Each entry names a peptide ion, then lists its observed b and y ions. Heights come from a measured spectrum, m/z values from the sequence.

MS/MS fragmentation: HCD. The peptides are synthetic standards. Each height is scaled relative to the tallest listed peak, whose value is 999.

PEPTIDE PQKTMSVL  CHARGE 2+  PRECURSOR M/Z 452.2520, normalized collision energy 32
132.102 999 y1+
226.119 634 b2+
231.170 301 y2+
337.171 111 b6++
339.696 48 y6++
354.214 365 b3+
386.705 143 b7++
455.261 238 b4+
586.302 127 b5+
673.334 523 b6+
678.385 206 y6+
772.402 222 b7+
806.444 143 y7+

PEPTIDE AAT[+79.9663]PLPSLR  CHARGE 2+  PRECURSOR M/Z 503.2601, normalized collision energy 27
143.081 70 b2+
175.119 40 y1+
236.648 10 y4++
288.203 10 y2+
324.096 380 b3+
341.716 150 y6++
375.235 10 y3+
432.223 40 y7++
467.742 20 y8++
472.288 629 y4+
534.232 30 b5+
585.372 130 y5+
682.425 999 y6+
863.439 20 y7+

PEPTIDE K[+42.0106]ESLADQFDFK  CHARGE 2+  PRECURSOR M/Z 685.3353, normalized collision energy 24
147.113 50 y1+
294.181 190 y2+
300.155 579 b2+
387.187 210 b3+
409.208 90 y3+
500.271 70 b4+
556.277 90 y4+
571.309 70 b5+
684.335 110 y5+
686.336 70 b6+
799.362 250 y6+
814.394 40 b7+
870.399 410 y7+
961.463 20 b8+
983.483 190 y8+
1070.515 999 y9+
1076.490 100 b9+
1199.558 130 y10+
1223.558 20 b10+

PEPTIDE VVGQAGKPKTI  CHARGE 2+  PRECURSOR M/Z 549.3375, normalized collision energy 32
132.102 30 y1+
199.144 480 b2+
233.150 140 y2+
256.166 60 b3+
357.729 20 y7++
361.245 20 y3+
384.224 70 b4+
421.758 40 y8++
433.266 20 b9++
450.269 360 y9++
455.261 60 b5+
458.297 330 y4+
483.790 70 b10++
499.803 210 y10++
586.392 50 y5+
640.378 40 b7+
643.414 280 y6+
714.451 440 y7+
842.509 50 y8+
865.525 70 b9+
899.531 999 y9+
998.599 60 y10+

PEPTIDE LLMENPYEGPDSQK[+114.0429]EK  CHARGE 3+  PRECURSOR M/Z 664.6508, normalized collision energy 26
147.113 40 y1+
227.175 440 b2+
276.155 40 y2+
358.216 40 b3+
367.196 10 y5++
473.235 210 y7++
487.258 30 b4+
501.746 230 y8++
518.293 60 y3+
566.267 30 y9++
601.301 120 b5+
646.352 30 y4+
647.799 40 y10++
696.326 679 y11++
698.354 80 b6+
733.384 100 y5+
753.347 370 y12++
817.868 210 y13++
848.411 50 y6+
861.417 40 b7+
883.388 999 y14++
939.931 210 y15++
945.464 200 y7+
990.460 30 b8+
1002.485 470 y8+
1047.482 20 b9+
1131.528 180 y9+
1294.591 30 y10+
1391.644 110 y11+

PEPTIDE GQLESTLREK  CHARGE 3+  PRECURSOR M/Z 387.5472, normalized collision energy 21
147.113 40 y1+
186.087 210 b2+
299.171 20 b3+
367.214 110 y6++
431.735 230 y7++
488.277 999 y8++
545.341 20 y4+
646.388 20 y5+
733.420 120 y6+
862.463 20 y7+

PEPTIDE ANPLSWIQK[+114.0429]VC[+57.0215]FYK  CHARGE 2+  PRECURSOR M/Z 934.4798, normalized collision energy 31
147.113 60 y1+
186.087 210 b2+
283.140 280 b3+
310.176 130 y2+
396.224 110 b4+
457.245 120 y3+
483.256 90 b5+
617.275 330 y4+
669.336 70 b6+
693.355 40 y9++
716.344 220 y5+
736.871 110 y10++
782.420 60 b7+
793.413 30 y11++
841.940 999 y12++
898.961 40 y13++
958.482 250 y6+
1086.540 440 y7+
1152.616 30 b9+
1199.624 410 y8+
1251.684 20 b10+
1385.703 300 y9+
1472.735 450 y10+
1585.820 40 y11+
1682.872 30 y12+

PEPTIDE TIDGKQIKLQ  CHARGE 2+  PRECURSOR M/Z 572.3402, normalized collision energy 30
147.076 999 y1+
215.139 260 b2+
260.160 400 y2+
330.166 40 b3+
378.716 100 b7++
379.250 20 y6++
387.187 40 b4+
388.255 230 y3+
407.761 240 y7++
442.764 140 b8++
465.274 380 y8++
499.306 190 b9++
501.340 140 y4+
515.282 90 b5+
629.398 190 y5+
643.341 190 b6+
756.425 500 b7+
814.515 160 y7+
884.520 380 b8+
929.541 320 y8+
997.604 170 b9+

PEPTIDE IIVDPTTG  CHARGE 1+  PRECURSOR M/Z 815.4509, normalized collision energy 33
177.087 80 y2+
227.175 519 b2+
278.135 110 y3+
326.244 40 b3+
375.187 999 y4+
441.271 130 b4+
490.214 210 y5+
538.324 20 b5+
589.283 30 y6+
639.371 20 b6+
740.419 20 b7+

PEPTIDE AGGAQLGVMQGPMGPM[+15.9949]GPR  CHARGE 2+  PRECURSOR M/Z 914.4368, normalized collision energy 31
129.066 90 b2+
175.119 120 y1+
186.087 220 b3+
257.124 460 b4+
272.172 80 y2+
329.193 150 y3+
385.183 310 b5+
498.267 200 b6+
555.289 180 b7+
573.281 130 y5+
630.303 230 y6+
654.357 220 b8+
722.349 30 y14++
761.343 40 y7+
785.397 70 b9+
858.396 300 y8+
913.456 50 b10+
915.418 999 y9+
970.477 30 b11+
1043.476 360 y10+
1174.517 629 y11+
1273.585 100 y12+
1330.606 599 y13+
1443.691 180 y14+
1571.749 30 y15+

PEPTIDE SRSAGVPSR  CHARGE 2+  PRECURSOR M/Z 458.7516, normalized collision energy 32
175.119 709 y1+
244.140 210 b2+
262.151 50 y2+
328.180 50 b7++
331.172 60 b3+
359.204 370 y3+
402.210 40 b4+
415.236 60 y8++
515.294 340 y5+
558.299 969 b6+
586.331 280 y6+
655.352 70 b7+
673.363 999 y7+
742.384 310 b8+

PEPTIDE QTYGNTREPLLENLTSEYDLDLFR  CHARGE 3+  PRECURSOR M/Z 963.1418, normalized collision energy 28
175.119 189 y1+
230.114 391 b2+
393.177 67 b3+
450.198 27 b4+
564.241 27 b5+
1112.068 783 y18++
1162.592 823 y19++
1219.614 324 y20++
1248.124 864 y21++
1258.595 27 y10+
1329.656 999 y22++
1371.679 27 y11+
1380.180 81 y23++